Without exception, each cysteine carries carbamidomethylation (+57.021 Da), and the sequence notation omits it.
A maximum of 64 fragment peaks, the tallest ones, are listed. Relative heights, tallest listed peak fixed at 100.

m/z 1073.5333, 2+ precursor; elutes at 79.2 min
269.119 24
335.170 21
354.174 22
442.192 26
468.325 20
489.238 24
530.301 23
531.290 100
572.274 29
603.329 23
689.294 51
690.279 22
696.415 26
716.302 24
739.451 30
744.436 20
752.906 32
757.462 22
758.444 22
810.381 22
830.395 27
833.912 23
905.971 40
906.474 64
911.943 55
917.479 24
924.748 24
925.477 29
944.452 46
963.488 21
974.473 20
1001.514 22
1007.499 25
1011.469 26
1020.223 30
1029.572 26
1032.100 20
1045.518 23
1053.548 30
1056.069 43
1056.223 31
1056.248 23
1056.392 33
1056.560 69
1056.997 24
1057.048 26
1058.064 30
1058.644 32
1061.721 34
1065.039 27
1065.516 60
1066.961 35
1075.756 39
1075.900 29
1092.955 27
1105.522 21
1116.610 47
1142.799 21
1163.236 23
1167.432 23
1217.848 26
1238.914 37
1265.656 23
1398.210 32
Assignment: GYDPQQNLNDLMLLQLDR
Assignment confidence: weak, 45%
Ions assigned:
  531.290 y4
  757.462 y6
  1116.610 y9
  905.971 y15(2+)
  963.488 y16(2+)
  689.294 b6
  739.451 y6-H2O
  1065.039 parent-NH3(2+)
  906.474 y15(2+) isotope

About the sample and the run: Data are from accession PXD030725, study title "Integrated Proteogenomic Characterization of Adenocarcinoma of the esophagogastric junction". Organism(s): Homo sapiens. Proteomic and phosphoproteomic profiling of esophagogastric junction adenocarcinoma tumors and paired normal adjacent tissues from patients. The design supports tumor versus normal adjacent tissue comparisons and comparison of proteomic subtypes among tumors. Recorded for this sample: material: esophagogastric junction tissue. The digesting enzyme was trypsin. The mass spectrometer was autoflex.